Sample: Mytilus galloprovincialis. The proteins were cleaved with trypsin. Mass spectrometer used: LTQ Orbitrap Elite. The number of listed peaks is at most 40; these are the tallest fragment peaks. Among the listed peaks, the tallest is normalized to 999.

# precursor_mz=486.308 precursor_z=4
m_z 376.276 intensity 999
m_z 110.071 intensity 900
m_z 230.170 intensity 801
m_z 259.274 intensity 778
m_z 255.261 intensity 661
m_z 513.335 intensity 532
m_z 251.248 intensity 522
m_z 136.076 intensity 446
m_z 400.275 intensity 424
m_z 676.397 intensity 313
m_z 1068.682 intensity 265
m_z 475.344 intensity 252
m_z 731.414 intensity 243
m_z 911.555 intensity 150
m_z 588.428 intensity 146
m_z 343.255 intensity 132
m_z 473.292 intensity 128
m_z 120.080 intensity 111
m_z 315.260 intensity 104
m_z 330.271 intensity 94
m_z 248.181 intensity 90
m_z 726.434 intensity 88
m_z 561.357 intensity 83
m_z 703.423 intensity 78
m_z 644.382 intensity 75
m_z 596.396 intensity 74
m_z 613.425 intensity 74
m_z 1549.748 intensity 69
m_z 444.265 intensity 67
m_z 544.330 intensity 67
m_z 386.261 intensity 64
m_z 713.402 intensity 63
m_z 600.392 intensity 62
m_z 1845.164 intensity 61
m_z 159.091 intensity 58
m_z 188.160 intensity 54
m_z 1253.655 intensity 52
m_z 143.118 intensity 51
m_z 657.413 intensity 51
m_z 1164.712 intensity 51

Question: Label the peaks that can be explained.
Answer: 376.28 = y1, 513.34 = y2, 676.40 = y3, 343.26 = b1, 400.28 = b2, 596.40 = b4, 1068.68 = b6, 315.26 = a1, 473.29 = int. K[+229.1629]D, 110.07 = H immonium, 136.08 = Y immonium, 230.17 = whole tag

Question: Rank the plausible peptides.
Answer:
* [+229.1629]-IGPVK[+229.1629]DVVYHK[+229.1629] (secure)

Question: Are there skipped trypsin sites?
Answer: 1 found, after K5.

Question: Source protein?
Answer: LIM zinc-binding domain-containing protein (MGAL_10B024771, A0A8B6G3C6), residues 290 to 300.

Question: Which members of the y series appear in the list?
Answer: y1, y2 and y3.